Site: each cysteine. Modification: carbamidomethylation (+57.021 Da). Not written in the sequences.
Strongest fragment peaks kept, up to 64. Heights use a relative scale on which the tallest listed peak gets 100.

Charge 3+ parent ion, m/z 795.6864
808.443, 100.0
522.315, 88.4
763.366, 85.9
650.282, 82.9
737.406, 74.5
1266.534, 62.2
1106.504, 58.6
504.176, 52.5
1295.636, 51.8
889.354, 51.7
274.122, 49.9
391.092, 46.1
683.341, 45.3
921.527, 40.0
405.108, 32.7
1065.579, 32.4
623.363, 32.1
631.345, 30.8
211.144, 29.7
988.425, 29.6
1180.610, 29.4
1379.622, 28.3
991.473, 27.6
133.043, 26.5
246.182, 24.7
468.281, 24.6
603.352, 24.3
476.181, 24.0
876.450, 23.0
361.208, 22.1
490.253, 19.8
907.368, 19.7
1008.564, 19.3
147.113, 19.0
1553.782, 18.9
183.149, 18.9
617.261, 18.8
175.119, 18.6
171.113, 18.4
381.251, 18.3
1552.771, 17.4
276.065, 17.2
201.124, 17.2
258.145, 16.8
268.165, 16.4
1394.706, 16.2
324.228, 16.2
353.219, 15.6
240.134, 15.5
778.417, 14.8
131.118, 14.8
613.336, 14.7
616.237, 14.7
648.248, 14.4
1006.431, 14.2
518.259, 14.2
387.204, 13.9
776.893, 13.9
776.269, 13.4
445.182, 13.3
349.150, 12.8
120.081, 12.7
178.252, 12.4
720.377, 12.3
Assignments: y(1) = 147.113; y(2) = 246.182; y(3) = 361.208; y(4) = 490.253; y(5) = 650.282; y(6) = 763.366; y(7) = 876.450; y(8) = 991.473; y(9) = 1106.504; y(10) = 1266.534; y(11) = 1379.622; b(2) = 274.122; b(5) = 648.248; b(8) = 907.368; b(9) = 1006.431; b(8)-H2O = 889.354; b(9)-H2O = 988.425; internal GTV-H2O = 240.134; internal GTV = 258.145; internal IIC = 387.204; internal CDD = 391.092; internal CED = 405.108; internal VCDT = 476.181; internal LCDD = 504.176; imm C(cam) = 133.043
Assignment: ICVCDTGTVLCDDIICEDVK
Assignment confidence: secure, 99%
Elemental formula: C96H161N25O37S4; Share of listed intensity explained: 46%; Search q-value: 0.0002; Species: Homo sapiens; Measured neutral mass: 2384.037 Da; Residues the ladder does not order: I1-C2, V3-D5, T6-T8

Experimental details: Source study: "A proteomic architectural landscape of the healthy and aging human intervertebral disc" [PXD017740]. Species sampled: Homo sapiens. Recorded for this sample: material: intervertebral disc; extract: 4M guanidine hydrochloride extract, tryptic peptides; fraction: high pH reversed-phase fraction 2. Peptides were generated by digestion with trypsin. Precursors were fragmented using HCD; instrument: Orbitrap Fusion Lumos.